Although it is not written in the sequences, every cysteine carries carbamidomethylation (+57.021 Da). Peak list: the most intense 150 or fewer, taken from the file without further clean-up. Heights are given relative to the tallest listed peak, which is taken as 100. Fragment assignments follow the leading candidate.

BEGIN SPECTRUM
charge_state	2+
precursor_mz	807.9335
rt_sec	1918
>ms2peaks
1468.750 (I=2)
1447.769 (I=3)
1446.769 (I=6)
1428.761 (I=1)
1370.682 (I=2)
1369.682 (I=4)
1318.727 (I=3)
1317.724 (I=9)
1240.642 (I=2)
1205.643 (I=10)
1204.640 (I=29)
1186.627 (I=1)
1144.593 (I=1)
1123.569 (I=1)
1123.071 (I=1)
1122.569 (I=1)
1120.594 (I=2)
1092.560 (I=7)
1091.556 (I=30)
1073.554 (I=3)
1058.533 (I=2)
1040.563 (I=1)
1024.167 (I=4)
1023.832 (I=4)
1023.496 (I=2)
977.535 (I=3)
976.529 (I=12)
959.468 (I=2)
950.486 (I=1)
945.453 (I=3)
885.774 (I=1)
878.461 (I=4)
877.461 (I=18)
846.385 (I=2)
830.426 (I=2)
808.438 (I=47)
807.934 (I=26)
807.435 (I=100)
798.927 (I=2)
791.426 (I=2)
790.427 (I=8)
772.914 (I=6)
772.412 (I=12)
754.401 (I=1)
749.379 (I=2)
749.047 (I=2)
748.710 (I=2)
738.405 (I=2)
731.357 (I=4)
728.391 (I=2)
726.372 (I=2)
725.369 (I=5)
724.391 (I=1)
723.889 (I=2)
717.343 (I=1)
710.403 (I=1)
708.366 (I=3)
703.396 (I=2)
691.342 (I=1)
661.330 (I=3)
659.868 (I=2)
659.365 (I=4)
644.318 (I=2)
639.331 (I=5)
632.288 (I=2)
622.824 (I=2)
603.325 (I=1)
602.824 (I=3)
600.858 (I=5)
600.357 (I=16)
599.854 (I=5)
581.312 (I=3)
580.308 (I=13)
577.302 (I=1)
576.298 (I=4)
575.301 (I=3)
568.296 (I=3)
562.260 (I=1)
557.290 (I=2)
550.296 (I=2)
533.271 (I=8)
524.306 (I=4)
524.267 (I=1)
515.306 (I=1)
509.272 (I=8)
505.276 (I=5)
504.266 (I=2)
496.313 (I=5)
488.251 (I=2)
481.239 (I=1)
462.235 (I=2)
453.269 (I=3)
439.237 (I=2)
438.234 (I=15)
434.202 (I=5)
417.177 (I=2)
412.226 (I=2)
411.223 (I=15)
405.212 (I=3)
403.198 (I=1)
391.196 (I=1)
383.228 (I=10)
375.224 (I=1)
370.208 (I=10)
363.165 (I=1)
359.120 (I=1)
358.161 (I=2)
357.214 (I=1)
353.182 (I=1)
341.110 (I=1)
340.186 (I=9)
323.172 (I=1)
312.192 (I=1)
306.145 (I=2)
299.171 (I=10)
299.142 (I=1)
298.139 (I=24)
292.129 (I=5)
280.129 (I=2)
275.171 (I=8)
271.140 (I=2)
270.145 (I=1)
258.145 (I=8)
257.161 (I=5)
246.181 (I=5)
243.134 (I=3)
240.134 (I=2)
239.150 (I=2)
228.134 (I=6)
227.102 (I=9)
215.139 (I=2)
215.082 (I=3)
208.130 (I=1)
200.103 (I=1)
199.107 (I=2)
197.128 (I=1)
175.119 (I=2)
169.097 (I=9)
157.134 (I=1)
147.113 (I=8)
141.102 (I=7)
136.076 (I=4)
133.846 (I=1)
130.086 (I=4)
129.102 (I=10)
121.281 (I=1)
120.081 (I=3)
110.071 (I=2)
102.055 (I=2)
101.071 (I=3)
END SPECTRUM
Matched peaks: 147.113 y(1)+ +K | 246.181 y(2)+ +V | 375.224 y(3)+ +E | 504.266 y(4)+ +E | 575.301 y(5)+ +A | 703.396 y(6)+ +K | 790.427 y(7)+ +S | 877.461 y(8)+ +S | 976.529 y(9)+ +V | 1091.556 y(10)+ +D | 1204.640 y(11)+ +I | 602.824 y(11)++ | 1317.724 y(12)+ +I | 659.365 y(12)++ | 1446.769 y(13)+ +E | 723.889 y(13)++ | 772.412 y(14)++ +P | 169.097 b(2)+ +AP | 298.139 b(3)+ +E | 411.223 b(4)+ +I | 524.306 b(5)+ +I | 639.331 b(6)+ +D | 738.405 b(7)+ +V | 1040.563 b(10)+ +SSK | 1240.642 b(12)+ +AE | 1369.682 b(13)+ +E | 1468.750 b(14)+ +V | 129.102 y(1)-H2O+ | 130.086 y(1)-NH3+ | 357.214 y(3)-H2O+ | 557.290 y(5)-H2O+ | 1073.554 y(10)-H2O+ | 1186.627 y(11)-H2O+ | 1428.761 y(13)-H2O+ | 280.129 b(3)-H2O+ | 141.102 a(2)+ | 270.145 a(3)+ | 383.228 a(4)+ | 496.313 a(5)+ | 710.403 a(7)+ | 798.927 p-H2O++ | 807.934 p++ | 199.107 internal-PE-CO | 215.139 internal-EI-CO | 227.102 internal-PE | 243.134 internal-EI | 340.186 internal-PEI | 358.161 internal-EEV | 453.269 internal-PEII | 568.296 internal-PEIID | 102.055 immonium E | 299.142 b(3)+ iso1 | 412.226 b(4)+ iso1 | 603.325 y(11)++ iso1 | 659.868 y(12)++ iso1 | 724.391 y(13)++ iso1 | 772.914 y(14)++ iso1 | 791.426 y(7)+ iso1 | 808.438 p++ iso1 | 878.461 y(8)+ iso1 | 977.535 y(9)+ iso1 | 1092.560 y(10)+ iso1 | 1205.643 y(11)+ iso1 | 1318.727 y(12)+ iso1 | 1370.682 b(13)+ iso1 | 1447.769 y(13)+ iso1
Proposed peptide: APEIIDVSSKAEEVK (secure)
Modified residues: none; Monoisotopic mass: 1613.8512 Da; Share of listed intensity explained: 54%; Backbone bonds with an ion: 14 of 14; Source protein: Titin (TTN, Q8WZ42); Protein's organism: Homo sapiens; Neutral mass: 1613.852 Da; Residues the ladder does not order: none

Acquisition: The sample originates from Homo sapiens. Recorded for this sample: material: right atrium biopsy; clinical group: mitral valve regurgitation; fraction: 8. The protease here was trypsin. Instrument: Q Exactive; fragmentation: HCD.